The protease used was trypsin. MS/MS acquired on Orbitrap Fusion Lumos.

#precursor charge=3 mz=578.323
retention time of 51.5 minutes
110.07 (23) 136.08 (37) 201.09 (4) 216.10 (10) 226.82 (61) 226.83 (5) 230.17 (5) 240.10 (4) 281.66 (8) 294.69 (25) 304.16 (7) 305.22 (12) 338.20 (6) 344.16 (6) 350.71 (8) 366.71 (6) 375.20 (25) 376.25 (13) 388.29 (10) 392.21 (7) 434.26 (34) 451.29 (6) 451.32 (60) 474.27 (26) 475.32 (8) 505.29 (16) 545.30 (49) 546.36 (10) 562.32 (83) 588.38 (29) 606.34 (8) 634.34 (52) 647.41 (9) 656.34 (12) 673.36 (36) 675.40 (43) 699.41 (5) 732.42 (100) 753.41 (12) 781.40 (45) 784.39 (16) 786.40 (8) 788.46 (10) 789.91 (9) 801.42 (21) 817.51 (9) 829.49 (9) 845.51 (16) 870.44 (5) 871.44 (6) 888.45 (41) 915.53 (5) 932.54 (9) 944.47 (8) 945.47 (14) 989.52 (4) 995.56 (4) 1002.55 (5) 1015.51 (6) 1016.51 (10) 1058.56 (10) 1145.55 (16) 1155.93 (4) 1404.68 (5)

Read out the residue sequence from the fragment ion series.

Precursor m/z = 578.323, charge = 3+, neutral mass = 1731.947 Da.

y ions in order from the C-terminus, measured from water plus a proton (19.018):
y2 304.16: +285.14 = maybe E + R, or V + W; order not shown
y3 375.20: +71.04 = A
y4 474.27: +99.07 = V
y5 545.30: +71.03 = A
y6 673.36: +128.06 = Q
y7 801.42: +128.06 = Q
y8 888.45: +87.03 = S
y10 1058.56: +170.11 = maybe A + V, or G + L/I; order not shown
Intact peptide (MH+) less the final y ion: 674.39 = unidentified residues

We read the b series from the N-terminus, starting from a proton (1.007):
b1 434.26: +433.25 = E with the terminal +304.21
b2 562.32: +128.06 = Q
b3 675.40: +113.08 = L/I
b4 732.42: +57.02 = G
b5 845.51: +113.09 = L/I
b6 932.54: +87.03 = S

Partial sequence: (+304.21)-EQLGLSQQAVA{285.14}. Any L could be I.

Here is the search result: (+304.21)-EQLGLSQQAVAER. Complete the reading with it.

Gap 285.14 -> ER (285.144)
The peptide's calculated mass is 1731.944 Da.

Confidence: very strong, 99%
Matched peaks:
732.42 → b4
562.32 → b2
545.30 → y5
675.40 → b3
888.45 → y8
673.36 → y6
434.26 → b1
474.27 → y4
375.20 → y3
801.42 → y7
845.51 → b5
784.39 → y7-NH3
656.34 → y6-NH3
305.22 → cleaved tag
1058.56 → y10
216.10 → internal-SQ
932.54 → b6
817.51 → a5
647.41 → a3
304.16 → y2
392.21 → y7-H2O²⁺
344.16 → internal-SQQ
871.44 → y8-NH3
870.44 → y8-H2O
201.09 → internal-AE
Probably mixed in: (+304.21)-AEEFYAEHK(+304.21) (3+, m/z 577.98): y1 451.32, b2 505.29, y2 588.38, b3 634.34, b4 781.40, y4 788.46, b5 944.47, b6 1015.51